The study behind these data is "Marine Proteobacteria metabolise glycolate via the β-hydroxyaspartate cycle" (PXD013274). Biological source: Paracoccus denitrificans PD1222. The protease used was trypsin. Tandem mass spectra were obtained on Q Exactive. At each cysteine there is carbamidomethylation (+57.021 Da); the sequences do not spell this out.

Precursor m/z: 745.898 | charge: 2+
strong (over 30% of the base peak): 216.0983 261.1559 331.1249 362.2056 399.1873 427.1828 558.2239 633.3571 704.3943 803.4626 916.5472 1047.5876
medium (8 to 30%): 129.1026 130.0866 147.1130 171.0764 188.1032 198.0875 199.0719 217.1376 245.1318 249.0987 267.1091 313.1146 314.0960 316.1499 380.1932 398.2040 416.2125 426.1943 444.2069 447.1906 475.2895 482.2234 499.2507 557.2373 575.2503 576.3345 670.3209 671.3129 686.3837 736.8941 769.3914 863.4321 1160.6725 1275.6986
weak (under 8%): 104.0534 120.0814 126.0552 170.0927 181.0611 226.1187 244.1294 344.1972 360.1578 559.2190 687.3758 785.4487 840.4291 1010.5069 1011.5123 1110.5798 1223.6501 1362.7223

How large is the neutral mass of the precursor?
Subtract 1.00728 from the m/z and multiply the result by 2: 1489.781 Da.

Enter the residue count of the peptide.
14 residues long.

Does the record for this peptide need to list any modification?
No, none to report.

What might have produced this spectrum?
QSDLMIVAGTLTNK
ID confidence: 99%

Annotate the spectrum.
803.46: y8; 427.18: b4-NH3; 704.39: y7; 916.55: y9; 633.36: y6; 331.12: b3; 1047.59: y10; 362.21: y3; 558.22: b5-NH3; 216.10: b2; 261.16: y2; 313.11: b3-H2O; 736.89: prec-H2O++; 444.21: b4; 129.10: y1-H2O; 557.24: b5-H2O; 426.19: b4-H2O; 188.10: a2; 670.32: b6-H2O; 575.25: b5; 475.29: y4; 198.09: b2-H2O; 316.15: int SDL; 147.11: y1; 314.10: b3-NH3; 1275.70: y12; 245.13: int LM; 199.07: b2-NH3; 416.21: a4; 671.31: b6-NH3; 769.39: b7-H2O; 447.19: int SDLM; 576.33: y5; 686.38: y7-H2O; 1160.67: y11; 217.14: int LM-CO; 130.09: y1-NH3; 785.45: y8-H2O; 244.13: y2-NH3; 360.16: int DLM; 104.05: M immonium; 344.20: y3-H2O; 840.43: b8-H2O; 1362.72: y13

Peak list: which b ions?
b2, b3, b4 and b5.